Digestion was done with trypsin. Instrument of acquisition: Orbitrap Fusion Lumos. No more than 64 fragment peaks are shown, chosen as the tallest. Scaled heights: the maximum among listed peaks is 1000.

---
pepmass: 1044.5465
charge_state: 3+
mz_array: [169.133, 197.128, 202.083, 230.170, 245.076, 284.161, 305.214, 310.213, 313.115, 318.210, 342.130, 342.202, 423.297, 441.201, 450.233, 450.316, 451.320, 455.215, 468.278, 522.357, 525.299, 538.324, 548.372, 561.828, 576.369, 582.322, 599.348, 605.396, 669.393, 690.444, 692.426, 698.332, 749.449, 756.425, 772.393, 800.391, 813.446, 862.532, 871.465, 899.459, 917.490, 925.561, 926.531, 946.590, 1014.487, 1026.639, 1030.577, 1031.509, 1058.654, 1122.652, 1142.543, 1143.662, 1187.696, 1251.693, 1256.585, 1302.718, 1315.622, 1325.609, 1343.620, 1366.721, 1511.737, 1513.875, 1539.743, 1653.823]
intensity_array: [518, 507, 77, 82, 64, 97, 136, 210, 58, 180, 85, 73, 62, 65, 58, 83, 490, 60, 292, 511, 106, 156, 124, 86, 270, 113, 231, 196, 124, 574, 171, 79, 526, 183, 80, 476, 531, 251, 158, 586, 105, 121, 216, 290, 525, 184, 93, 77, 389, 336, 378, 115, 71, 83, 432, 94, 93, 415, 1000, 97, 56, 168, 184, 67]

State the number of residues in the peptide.
The peptide is 23 residues long.

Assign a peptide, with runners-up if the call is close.
- [+304.2071]-YGGW[+31.9898]VDQNSPVLLDEPVLGSM[+15.9949]AK[+304.2071]: 0.90

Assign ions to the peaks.
  1343.62 b9
  899.46 b5
  813.45 y5
  749.45 y5-64
  1014.49 b6
  169.13 internal-PV-28
  522.36 y2
  197.13 internal-PV
  451.32 y1
  800.39 b4
  1256.59 b8
  1325.61 b9-18
  1058.65 y8-64
  1142.54 b7
  1122.65 y8
  468.28 b1
  862.53 y6-64
  926.53 y6
  310.21 internal-PVL
  605.40 y3-64
  1539.74 b11
  756.43 y4
  692.43 y4-64
  871.47 a5
  538.32 internal-PVLLD
  305.21 tag ion
  669.39 y3
  582.32 b3
  525.30 b2
  1366.72 y10
  284.16 internal-SPV
  1302.72 y10-64
  1315.62 a9
  561.83 y8^2+
  342.13 internal-DEP
  1251.69 y9
  772.39 a4
  202.08 internal-NS
  342.20 internal-LLD
  1187.70 y9-64
  441.20 internal-DEPV
  245.08 internal-DE
  423.30 internal-PVLL
  455.22 internal-LDEP
  1511.74 a11

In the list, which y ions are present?
y1, y2, y3, y4, y5, y6, y8, y9 and y10.

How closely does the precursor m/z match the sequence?
The deviation from the calculated m/z of 1044.5453 is +1.1 ppm.